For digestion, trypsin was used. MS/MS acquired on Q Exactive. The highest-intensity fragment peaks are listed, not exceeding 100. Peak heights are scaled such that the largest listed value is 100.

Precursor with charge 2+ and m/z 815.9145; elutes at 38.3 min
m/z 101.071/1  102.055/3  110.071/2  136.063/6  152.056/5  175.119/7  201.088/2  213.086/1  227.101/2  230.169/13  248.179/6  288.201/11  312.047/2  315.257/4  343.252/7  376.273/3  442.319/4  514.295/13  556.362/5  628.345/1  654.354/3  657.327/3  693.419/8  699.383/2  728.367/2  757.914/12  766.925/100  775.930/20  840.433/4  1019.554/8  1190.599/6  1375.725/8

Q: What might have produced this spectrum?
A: (+229.16)-IVNHWAS(+79.97)PELR, very strong

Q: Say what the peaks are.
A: 175.119 y1 | 288.201 y2 | 514.295 y4 | 343.252 b1 | 442.319 b2 | 556.362 b3 | 693.419 b4 | 654.354 y6-H3PO4 | 840.433 y7-H3PO4 | 1190.599 y10-H3PO4 | 1019.554 b7-H3PO4 | 315.257 a1 | 766.925 precursor-H3PO4^2 | 227.101 PE internal | 102.055 Imm-E | 110.071 Imm-H | 230.169 intact tag

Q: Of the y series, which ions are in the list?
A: y1, y2 and y4.

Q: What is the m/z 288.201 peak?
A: m/z 288.201 corresponds to y2, i.e. the last 2 residues (LR), charge 1+.

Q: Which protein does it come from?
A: Protein transport protein Sec16A (SEC16A, O15027), residues 308 to 318.

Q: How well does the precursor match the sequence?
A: Taking 815.9188 as the calculated m/z, the error equals -5.3 ppm.